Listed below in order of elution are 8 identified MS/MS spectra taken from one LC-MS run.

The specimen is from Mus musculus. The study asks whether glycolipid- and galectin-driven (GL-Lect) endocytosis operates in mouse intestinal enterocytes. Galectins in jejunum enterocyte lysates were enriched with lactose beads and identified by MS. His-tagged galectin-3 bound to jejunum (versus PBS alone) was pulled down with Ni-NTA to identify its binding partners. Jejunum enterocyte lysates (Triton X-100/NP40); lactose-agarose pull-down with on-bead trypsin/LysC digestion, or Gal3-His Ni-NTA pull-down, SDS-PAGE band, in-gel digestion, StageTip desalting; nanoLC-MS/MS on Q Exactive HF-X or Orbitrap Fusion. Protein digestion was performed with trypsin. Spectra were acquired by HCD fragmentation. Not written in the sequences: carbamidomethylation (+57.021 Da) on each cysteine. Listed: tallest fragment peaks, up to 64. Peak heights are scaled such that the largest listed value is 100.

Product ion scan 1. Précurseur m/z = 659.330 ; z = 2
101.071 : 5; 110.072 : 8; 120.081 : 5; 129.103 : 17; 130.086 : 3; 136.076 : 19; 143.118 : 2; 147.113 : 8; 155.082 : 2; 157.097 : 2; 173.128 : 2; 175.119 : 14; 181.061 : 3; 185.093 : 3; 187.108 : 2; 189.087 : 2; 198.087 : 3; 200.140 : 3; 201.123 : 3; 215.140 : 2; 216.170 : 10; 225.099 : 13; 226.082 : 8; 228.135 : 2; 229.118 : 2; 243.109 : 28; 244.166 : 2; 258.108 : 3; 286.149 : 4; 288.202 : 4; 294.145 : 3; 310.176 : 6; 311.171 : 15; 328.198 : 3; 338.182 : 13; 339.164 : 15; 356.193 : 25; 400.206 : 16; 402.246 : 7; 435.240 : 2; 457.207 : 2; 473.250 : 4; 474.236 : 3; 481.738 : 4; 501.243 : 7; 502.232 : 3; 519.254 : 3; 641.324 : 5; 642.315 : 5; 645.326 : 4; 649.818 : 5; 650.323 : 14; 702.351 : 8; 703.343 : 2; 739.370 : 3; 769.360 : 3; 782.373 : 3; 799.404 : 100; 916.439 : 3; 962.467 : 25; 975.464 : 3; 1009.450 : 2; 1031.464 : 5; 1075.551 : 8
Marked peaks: {"y1": 175.119, "y6": 645.326, "y7": 702.351, "y8": 799.404, "y8++": 400.206, "y9": 962.467, "y9++": 481.738, "y10": 1075.551, "b2": 243.109, "b3": 356.193, "b4": 519.254, "y8-NH3": 782.373, "b2-H2O": 225.099, "b2-NH3": 226.082, "b3-H2O": 338.182, "b3-NH3": 339.164, "b4-H2O": 501.243, "b4-NH3": 502.232, "a1": 101.071, "a3": 328.198, "parent-H2O++": 650.323, "int. PG": 155.082, "int. NI-CO": 200.140, "int. NI": 228.135, "imm Y": 136.076}
Sequence: QNIYPGPQASSR 99%
Matched intensity: 67%; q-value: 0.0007; Organism: Mus musculus

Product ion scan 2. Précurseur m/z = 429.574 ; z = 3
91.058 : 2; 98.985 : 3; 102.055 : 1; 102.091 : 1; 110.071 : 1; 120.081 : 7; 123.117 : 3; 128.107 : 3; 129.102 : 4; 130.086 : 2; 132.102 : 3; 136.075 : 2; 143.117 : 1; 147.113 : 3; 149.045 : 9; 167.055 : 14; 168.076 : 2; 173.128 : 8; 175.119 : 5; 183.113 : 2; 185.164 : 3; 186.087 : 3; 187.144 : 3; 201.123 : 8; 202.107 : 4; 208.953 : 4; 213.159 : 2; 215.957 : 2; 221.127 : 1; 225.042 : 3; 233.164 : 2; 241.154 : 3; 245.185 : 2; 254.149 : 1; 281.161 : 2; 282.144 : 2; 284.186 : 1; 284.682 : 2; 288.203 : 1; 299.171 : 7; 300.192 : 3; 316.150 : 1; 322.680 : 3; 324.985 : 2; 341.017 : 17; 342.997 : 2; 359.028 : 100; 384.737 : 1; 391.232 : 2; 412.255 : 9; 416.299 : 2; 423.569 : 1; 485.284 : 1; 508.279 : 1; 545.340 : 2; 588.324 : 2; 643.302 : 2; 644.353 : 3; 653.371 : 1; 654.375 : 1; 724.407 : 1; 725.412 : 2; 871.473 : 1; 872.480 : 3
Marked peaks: {"y1": 175.119, "y2": 288.203, "y3": 416.299, "y4": 545.340, "y9+++": 391.232, "b5": 643.302, "a2": 201.123, "parent-H2O+++": 423.569, "imm E": 102.055}
Sequence: DLREEVEKLR 90%
Matched intensity: 8%; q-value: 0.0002; Organism: Mus musculus

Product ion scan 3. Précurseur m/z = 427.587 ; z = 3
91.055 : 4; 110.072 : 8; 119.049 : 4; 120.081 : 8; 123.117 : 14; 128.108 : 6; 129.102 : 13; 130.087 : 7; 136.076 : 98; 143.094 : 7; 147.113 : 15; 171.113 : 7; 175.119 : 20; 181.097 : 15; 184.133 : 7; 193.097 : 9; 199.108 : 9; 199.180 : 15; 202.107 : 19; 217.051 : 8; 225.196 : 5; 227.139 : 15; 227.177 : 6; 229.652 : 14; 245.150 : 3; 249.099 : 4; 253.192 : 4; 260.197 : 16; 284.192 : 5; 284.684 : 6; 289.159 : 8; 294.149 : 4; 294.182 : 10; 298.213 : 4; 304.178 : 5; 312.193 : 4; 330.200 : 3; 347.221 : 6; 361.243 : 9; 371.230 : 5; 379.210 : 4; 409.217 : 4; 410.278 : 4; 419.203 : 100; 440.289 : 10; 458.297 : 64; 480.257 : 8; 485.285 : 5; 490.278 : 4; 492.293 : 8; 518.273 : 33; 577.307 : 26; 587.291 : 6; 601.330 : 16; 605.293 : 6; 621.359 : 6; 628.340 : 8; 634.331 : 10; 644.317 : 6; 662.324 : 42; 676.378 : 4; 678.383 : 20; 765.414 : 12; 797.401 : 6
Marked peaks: {"y1": 175.119, "y3": 409.217, "y4": 480.257, "y5": 577.307, "y5++": 289.159, "y6": 676.378, "b2": 227.177, "b4": 492.293, "a2": 199.180, "imm H": 110.072, "imm F": 120.081}
Sequence: IIQHLVPASFR 90%
Matched intensity: 14%; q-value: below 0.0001; Organism: Mus musculus
Probable co-eluting peptide: RFDVSGYPTLK, 3+, precursor 428.23. Ions: y1 147.113, y2 260.197, b2 304.178, y3 361.243, b3 419.203, y4 458.297, b4 518.273, y5 621.359, b6 662.324, y6 678.383, y7 765.414

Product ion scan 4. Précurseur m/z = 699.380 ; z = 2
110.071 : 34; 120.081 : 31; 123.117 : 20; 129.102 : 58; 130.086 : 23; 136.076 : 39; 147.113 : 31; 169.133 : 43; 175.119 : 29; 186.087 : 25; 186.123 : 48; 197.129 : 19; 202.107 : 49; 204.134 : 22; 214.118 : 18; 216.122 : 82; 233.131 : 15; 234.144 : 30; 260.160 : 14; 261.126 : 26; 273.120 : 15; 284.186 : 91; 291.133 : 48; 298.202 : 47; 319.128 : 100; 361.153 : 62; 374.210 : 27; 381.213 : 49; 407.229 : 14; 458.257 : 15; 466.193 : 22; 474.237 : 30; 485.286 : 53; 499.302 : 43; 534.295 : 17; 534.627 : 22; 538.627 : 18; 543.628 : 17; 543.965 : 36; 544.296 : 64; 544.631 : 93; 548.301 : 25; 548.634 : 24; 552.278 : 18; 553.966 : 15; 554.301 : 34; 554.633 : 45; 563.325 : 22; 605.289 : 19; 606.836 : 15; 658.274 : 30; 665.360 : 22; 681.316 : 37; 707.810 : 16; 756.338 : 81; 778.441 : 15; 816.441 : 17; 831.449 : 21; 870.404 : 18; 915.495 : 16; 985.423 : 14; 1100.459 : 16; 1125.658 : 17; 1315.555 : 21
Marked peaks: {"y1": 147.113, "y2": 204.134, "y5": 552.278, "y6": 665.360, "y7": 778.441, "y8": 915.495, "y8++": 458.257, "y10++": 563.325, "y11++": 606.836, "b2": 186.087, "b3": 273.120, "y1-H2O": 129.102, "y1-NH3": 130.086, "y2-H2O": 186.123, "y7-NH3++": 381.213, "imm H": 110.071, "imm Y": 136.076}
Sequence: GQSPLHILGQYGK 99%
Matched intensity: 22%; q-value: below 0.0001; Organism: Mus musculus
Probable co-eluting peptide: NVM(+15.99)LLPVGSADDGAHSQNEK, 3+, precursor 700.00. Ions: b2 214.118, b3 361.153, b4 474.237, y5 605.289, y8 870.404, y10 1100.459, y13 1315.555

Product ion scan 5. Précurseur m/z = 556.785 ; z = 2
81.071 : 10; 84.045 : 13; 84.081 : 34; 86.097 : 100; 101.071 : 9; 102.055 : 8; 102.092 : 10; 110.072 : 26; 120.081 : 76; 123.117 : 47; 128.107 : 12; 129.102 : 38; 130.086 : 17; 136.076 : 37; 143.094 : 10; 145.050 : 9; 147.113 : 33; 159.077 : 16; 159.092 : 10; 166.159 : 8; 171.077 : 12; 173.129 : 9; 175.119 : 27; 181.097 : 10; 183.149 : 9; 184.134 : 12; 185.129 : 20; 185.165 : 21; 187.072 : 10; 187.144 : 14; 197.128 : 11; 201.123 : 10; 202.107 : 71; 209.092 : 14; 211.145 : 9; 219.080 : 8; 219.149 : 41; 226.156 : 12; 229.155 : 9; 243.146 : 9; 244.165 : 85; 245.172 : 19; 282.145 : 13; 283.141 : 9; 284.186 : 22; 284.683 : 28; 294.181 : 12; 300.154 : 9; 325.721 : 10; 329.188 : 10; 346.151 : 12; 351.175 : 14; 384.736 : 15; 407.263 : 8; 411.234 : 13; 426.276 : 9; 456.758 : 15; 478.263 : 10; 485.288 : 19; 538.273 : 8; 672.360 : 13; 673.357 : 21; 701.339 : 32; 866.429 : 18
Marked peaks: {"y1": 147.113, "y3": 407.263, "y7": 866.429, "y1-H2O": 129.102, "y1-NH3": 130.086, "a2": 219.149, "imm E-H2O": 84.045, "imm K-NH3": 84.081, "imm L/I": 86.097, "imm E": 102.055, "imm F": 120.081}
Sequence: VFNSEEFLK 90%
Matched intensity: 30%; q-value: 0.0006; Organism: Mus musculus

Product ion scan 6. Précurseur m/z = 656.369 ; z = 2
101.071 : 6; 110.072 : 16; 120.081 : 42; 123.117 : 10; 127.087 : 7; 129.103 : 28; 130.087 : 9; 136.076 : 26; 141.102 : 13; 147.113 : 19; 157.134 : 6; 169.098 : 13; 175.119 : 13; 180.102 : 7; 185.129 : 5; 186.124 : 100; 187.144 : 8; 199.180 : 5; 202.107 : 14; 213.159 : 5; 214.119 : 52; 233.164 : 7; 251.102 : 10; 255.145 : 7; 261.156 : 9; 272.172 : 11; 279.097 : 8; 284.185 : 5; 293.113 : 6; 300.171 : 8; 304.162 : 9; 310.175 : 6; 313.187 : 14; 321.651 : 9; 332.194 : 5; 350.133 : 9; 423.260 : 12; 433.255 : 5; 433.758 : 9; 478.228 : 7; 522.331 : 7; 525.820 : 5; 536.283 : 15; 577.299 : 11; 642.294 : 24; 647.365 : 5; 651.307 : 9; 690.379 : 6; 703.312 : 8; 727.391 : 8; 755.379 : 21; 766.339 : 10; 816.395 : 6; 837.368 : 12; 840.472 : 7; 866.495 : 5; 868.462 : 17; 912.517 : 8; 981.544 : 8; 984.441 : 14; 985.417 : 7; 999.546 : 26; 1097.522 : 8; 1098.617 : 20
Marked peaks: {"y1": 147.113, "y2": 310.175, "y3": 423.260, "y4": 522.331, "y8": 912.517, "y9": 999.546, "y10": 1098.617, "b2": 214.119, "b3": 313.187, "y1-H2O": 129.103, "y1-NH3": 130.087, "y9-H2O": 981.544, "a2": 186.124, "parent-H2O++": 647.365, "imm Y": 136.076}
Sequence: NVVSGGYLVLYK 99%
Matched intensity: 41%; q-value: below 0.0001; Organism: Mus musculus
Probable co-eluting peptide: RNENQLIIFADDTYPR, 3+, precursor 655.67. Ions: y1 175.119, y2 272.172, y4 536.283, b5 642.294, y5 651.307, b6 755.379, y6 766.339, y7 837.368, b7 868.462, y8 984.441, y9 1097.522

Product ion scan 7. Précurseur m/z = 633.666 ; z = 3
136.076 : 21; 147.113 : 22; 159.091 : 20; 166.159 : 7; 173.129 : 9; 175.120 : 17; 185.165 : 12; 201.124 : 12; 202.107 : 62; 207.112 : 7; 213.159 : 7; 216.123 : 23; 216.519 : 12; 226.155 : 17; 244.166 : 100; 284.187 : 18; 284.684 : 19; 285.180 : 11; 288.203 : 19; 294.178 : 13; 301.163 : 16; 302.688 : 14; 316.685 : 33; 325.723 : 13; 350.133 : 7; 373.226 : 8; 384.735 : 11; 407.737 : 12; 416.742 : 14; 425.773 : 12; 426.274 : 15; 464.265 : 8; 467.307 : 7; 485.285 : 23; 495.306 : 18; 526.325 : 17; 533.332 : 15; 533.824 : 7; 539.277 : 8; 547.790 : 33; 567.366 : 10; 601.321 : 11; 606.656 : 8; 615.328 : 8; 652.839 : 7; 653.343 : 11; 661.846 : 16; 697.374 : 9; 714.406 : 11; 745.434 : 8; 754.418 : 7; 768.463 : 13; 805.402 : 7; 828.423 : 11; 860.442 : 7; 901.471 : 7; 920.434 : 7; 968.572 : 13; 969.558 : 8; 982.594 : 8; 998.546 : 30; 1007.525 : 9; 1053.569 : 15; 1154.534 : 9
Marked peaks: {"y1": 147.113, "y2": 244.166, "y7": 805.402, "y8": 920.434, "y10": 1154.534, "b4": 495.306, "b5++": 316.685, "b6++": 373.226, "b7++": 416.742, "b9++": 547.790, "b11++": 661.846, "y2-H2O": 226.155, "b7-H2O++": 407.737, "b9-NH3++": 539.277, "b11-H2O++": 652.839, "a4": 467.307, "int. SFD": 350.133}
Sequence: QRPIHLSFDIDAFDPK 99%
Matched intensity: 33%; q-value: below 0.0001; Organism: Mus musculus

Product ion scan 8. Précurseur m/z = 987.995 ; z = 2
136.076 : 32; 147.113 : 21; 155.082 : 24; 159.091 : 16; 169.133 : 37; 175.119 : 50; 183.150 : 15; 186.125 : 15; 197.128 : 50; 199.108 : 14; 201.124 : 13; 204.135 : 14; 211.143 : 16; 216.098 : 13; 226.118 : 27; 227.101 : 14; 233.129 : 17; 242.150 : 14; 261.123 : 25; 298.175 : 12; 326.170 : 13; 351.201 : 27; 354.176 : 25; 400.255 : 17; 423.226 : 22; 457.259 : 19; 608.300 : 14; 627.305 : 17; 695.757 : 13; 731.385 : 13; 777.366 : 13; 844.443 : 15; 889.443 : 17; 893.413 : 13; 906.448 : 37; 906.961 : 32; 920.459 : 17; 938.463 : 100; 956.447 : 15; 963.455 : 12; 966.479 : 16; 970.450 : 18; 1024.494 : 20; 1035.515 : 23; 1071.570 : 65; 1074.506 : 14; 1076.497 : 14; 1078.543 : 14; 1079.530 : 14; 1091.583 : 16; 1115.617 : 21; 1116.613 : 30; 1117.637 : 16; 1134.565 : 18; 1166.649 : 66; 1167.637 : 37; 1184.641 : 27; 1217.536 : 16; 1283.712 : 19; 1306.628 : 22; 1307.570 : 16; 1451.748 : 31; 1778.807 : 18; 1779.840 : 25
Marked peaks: {"y1": 147.113, "y2": 204.135, "y3": 351.201, "y5": 608.300, "y9": 1035.515, "y10": 1134.565, "y17++": 938.463, "b2": 197.128, "b4": 423.226, "y2-H2O": 186.125, "a2": 169.133, "int. PEV": 326.170}
Sequence: VPPEVM(+15.99)TAVDQALQEFGK 99%
Matched intensity: 24%; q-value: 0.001; Organism: Mus musculus